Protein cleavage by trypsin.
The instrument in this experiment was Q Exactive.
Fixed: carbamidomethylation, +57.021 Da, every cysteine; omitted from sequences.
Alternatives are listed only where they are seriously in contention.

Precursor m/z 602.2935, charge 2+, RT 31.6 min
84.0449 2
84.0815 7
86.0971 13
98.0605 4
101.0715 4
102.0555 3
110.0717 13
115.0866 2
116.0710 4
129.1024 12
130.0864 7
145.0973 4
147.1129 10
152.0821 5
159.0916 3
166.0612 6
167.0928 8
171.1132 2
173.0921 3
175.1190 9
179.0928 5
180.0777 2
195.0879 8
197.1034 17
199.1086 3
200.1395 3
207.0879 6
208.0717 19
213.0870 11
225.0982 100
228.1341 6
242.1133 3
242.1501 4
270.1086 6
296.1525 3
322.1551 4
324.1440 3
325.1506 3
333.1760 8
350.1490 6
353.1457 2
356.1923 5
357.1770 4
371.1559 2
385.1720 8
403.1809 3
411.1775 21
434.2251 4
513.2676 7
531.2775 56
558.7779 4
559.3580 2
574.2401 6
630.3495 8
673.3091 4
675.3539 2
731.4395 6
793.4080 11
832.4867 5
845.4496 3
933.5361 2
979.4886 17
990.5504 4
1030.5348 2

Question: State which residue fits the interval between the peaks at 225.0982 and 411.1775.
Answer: The difference is 186.0793, which corresponds to tryptophan (W), residue mass 186.0793.

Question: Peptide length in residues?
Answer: The peptide is 10 residues long.

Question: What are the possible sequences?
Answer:
1. SHWYVPTGEK [0.99]

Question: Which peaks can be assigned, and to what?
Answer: 84.0449 [Imm-E-H2O], 84.0815 [Imm-K-NH3], 102.0555 [Imm-E], 110.0717 [Imm-H], 129.1024 [y1-H2O], 130.0864 [y1-NH3], 147.1129 [y1], 159.0916 [Imm-W], 171.1132 [internal PT-CO], 197.1034 [a2], 199.1086 [internal PT], 207.0879 [b2-H2O], 225.0982 [b2], 296.1525 [internal HW-CO], 322.1551 [internal WY-CO], 324.1440 [internal HW], 333.1760 [y3], 350.1490 [internal WY], 385.1720 [internal PTGE], 411.1775 [b3], 434.2251 [y4], 513.2676 [y5-H2O], 531.2775 [y5], 558.7779 [y9++], 574.2401 [b4], 630.3495 [y6], 673.3091 [b5], 793.4080 [y7], 979.4886 [y8]

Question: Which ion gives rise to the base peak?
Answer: m/z 225.0982 is identified as b2, representing the first 2 residues (SH), charge 1+.

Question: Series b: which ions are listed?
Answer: b2, b3, b4 and b5.

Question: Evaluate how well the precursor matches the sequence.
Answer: Theoretical m/z 602.2933; mass error +0.4 ppm.

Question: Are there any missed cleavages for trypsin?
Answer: Zero missed sites.